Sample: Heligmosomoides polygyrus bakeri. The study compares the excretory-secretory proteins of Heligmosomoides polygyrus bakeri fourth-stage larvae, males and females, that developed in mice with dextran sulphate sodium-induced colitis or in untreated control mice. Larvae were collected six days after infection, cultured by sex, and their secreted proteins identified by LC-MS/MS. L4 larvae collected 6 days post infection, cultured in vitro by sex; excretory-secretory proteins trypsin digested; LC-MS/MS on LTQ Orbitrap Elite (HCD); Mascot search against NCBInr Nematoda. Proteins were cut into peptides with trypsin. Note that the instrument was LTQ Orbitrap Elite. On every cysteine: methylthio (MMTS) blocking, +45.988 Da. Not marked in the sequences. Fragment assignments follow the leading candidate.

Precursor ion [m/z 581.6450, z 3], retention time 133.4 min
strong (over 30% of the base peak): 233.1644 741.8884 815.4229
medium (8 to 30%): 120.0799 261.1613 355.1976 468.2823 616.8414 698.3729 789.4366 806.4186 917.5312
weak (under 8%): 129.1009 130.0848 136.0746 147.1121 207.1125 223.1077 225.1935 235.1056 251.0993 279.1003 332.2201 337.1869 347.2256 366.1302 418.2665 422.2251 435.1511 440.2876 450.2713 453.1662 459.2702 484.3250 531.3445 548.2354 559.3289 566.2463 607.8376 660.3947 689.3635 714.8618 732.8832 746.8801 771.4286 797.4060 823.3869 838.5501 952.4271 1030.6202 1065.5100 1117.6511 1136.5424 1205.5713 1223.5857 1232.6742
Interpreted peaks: imm F at 120.0799, y1-H2O+ at 129.1009, y1-NH3+ at 130.0848, imm Y at 136.0746, y1+ at 147.1121, a2+ at 233.1644, b2+ at 261.1613, internal YD at 279.1003, y3+ at 347.2256, internal SYD at 366.1302, y4+ at 418.2665, y8++ at 459.2702, y5+ at 531.3445, y10++ at 559.3289, y11-H2O++ at 607.8376, y11++ at 616.8414, y6+ at 660.3947, y12-H2O++ at 689.3635, y12++ at 698.3729, y13-H2O++ at 732.8832, y13++ at 741.8884, y7-H2O+ at 771.4286, y7+ at 789.4366, y14-H2O++ at 806.4186, y14++ at 815.4229, y8+ at 917.5312, y9+ at 1030.6202, y10+ at 1117.6511, y11+ at 1232.6742
Top candidate: LFSYDSLKEELASLK
Probability correct: 99%
Modified residues: none
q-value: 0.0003
Taxon: Heligmosomoides polygyrus